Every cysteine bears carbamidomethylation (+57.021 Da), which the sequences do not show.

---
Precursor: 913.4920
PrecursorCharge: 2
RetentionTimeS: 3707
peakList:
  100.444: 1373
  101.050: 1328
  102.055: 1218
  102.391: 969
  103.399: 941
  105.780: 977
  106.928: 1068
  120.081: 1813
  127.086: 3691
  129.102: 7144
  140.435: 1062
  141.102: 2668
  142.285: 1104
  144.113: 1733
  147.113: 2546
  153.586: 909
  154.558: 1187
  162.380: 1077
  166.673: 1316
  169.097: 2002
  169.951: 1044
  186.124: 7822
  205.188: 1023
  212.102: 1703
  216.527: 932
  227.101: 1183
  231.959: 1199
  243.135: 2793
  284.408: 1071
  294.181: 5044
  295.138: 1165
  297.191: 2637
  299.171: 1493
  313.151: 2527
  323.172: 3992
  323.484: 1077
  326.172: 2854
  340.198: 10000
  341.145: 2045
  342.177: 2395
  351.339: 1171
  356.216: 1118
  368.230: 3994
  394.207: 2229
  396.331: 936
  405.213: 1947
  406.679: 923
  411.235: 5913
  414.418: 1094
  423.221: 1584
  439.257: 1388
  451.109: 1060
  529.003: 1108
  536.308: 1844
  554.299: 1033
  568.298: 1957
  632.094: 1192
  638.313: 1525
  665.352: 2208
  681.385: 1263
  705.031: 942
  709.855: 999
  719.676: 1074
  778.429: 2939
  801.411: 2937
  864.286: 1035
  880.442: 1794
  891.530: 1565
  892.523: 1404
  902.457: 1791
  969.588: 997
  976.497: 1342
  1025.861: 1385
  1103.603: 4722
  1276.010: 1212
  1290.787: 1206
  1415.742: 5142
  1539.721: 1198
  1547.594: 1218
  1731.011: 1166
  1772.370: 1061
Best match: (+43.01)-PAKAPNTPDILEIEFK
Confidence in the match: 0.99
Other contenders: none close
Modified residues: carbamylation on the N-terminus
Share of listed intensity explained: 51%
Bond coverage: 10 of 15
Protein: Argininosuccinate synthase (ASS1, P00966)
Taxon: Homo sapiens
Precursor neutral mass: 1824.969 Da
Stretches of unproven order: P1-A2, P5-T7, P8-I10
What each peak is: y(1)+ (147.113), y(2)+ (294.181), y(3)+ (423.221), y(4)+ (536.308), y(5)+ (665.352), y(6)+ (778.429), y(9)+ (1103.603), y(12)+ (1415.742), b(2)+ (212.102), b(3)+ (340.198), b(4)+ (411.235), y(1)-H2O+ (129.102), y(3)-H2O+ (405.213), b(3)-NH3+ (323.172), b(4)-NH3+ (394.207), int PNT-H2O (295.138), int KAP (297.191), int PNT (313.151), int PDI (326.172), int ILE (356.216), int AKAP (368.230), int PDIL (439.257), int PDILE (568.298), int PNTPDI (638.313), int PDILEI (681.385), Imm-E (102.055), Imm-F (120.081)

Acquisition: The material is from Homo sapiens. Recorded for this sample: clinical group: histologically normal; time: adult; material: kidney; extract: basic reversed-phase peptide fractionation; method: basic reversed-phase fractionation, LTQ Orbitrap Velos; fraction: 05. Dissociation method: HCD.